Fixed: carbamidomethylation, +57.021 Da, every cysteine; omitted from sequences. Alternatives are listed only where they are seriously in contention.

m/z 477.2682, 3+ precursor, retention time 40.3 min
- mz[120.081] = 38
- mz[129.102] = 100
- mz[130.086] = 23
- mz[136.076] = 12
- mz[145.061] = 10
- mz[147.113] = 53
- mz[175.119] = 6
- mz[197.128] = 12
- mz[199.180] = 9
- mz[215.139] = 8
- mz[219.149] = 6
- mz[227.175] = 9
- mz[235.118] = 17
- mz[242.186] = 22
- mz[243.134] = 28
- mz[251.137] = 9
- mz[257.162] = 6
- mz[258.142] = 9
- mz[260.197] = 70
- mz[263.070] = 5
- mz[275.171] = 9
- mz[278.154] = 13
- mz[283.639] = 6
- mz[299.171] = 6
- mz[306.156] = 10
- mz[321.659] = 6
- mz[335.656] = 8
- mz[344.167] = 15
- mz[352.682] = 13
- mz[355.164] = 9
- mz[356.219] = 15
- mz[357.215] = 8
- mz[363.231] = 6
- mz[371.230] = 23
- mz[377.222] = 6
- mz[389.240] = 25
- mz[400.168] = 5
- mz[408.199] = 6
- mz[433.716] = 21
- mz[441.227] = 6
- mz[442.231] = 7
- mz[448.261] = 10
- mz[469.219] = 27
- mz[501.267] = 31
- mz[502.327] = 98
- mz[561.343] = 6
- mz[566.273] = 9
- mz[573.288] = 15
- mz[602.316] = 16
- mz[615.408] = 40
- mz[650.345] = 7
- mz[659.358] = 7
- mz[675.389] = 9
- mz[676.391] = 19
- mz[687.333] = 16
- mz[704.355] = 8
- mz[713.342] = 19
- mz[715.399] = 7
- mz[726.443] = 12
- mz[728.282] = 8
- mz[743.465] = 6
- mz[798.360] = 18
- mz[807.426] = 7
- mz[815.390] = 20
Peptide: LKDSENQILELK
ID confidence: fair
Observed mass: 1428.783 Da
Fragment ions:
- mz[120.081] = 38 (unknown)
- mz[129.102] = 100 (y1-H2O)
- mz[130.086] = 23 (y1-NH3)
- mz[136.076] = 12 (unknown)
- mz[145.061] = 10 (unknown)
- mz[147.113] = 53 (y1)
- mz[175.119] = 6 (unknown)
- mz[197.128] = 12 (unknown)
- mz[199.180] = 9 (int(IL-CO))
- mz[215.139] = 8 (int(LE-CO))
- mz[219.149] = 6 (unknown)
- mz[227.175] = 9 (int(IL))
- mz[235.118] = 17 (unknown)
- mz[242.186] = 22 (b2)
- mz[243.134] = 28 (int(LE))
- mz[251.137] = 9 (unknown)
- mz[257.162] = 6 (unknown)
- mz[258.142] = 9 (unknown)
- mz[260.197] = 70 (y2)
- mz[263.070] = 5 (unknown)
- mz[275.171] = 9 (unknown)
- mz[278.154] = 13 (unknown)
- mz[283.639] = 6 (unknown)
- mz[299.171] = 6 (unknown)
- mz[306.156] = 10 (unknown)
- mz[321.659] = 6 (unknown)
- mz[335.656] = 8 (b6-NH3 2+)
- mz[344.167] = 15 (b6 2+)
- mz[352.682] = 13 (unknown)
- mz[355.164] = 9 (unknown)
- mz[356.219] = 15 (int(ILE))
- mz[357.215] = 8 (b3)
- mz[363.231] = 6 (y6-H2O 2+)
- mz[371.230] = 23 (y3-H2O)
- mz[377.222] = 6 (unknown)
- mz[389.240] = 25 (y3)
- mz[400.168] = 5 (unknown)
- mz[408.199] = 6 (b7 2+)
- mz[433.716] = 21 (unknown)
- mz[441.227] = 6 (unknown)
- mz[442.231] = 7 (unknown)
- mz[448.261] = 10 (unknown)
- mz[469.219] = 27 (unknown)
- mz[501.267] = 31 (unknown)
- mz[502.327] = 98 (y4)
- mz[561.343] = 6 (unknown)
- mz[566.273] = 9 (unknown)
- mz[573.288] = 15 (b5)
- mz[602.316] = 16 (unknown)
- mz[615.408] = 40 (y5)
- mz[650.345] = 7 (y11-NH3 2+)
- mz[659.358] = 7 (unknown)
- mz[675.389] = 9 (unknown)
- mz[676.391] = 19 (unknown)
- mz[687.333] = 16 (b6)
- mz[704.355] = 8 (unknown)
- mz[713.342] = 19 (unknown)
- mz[715.399] = 7 (precursor 2+)
- mz[726.443] = 12 (y6-NH3)
- mz[728.282] = 8 (unknown)
- mz[743.465] = 6 (y6)
- mz[798.360] = 18 (b7-NH3)
- mz[807.426] = 7 (unknown)
- mz[815.390] = 20 (b7)

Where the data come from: Source species: Dicentrarchus labrax. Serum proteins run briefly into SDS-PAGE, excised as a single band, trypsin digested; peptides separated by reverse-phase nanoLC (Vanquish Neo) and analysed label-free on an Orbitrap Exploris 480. Proteins were cut into peptides with trypsin. Run on Orbitrap Exploris 480.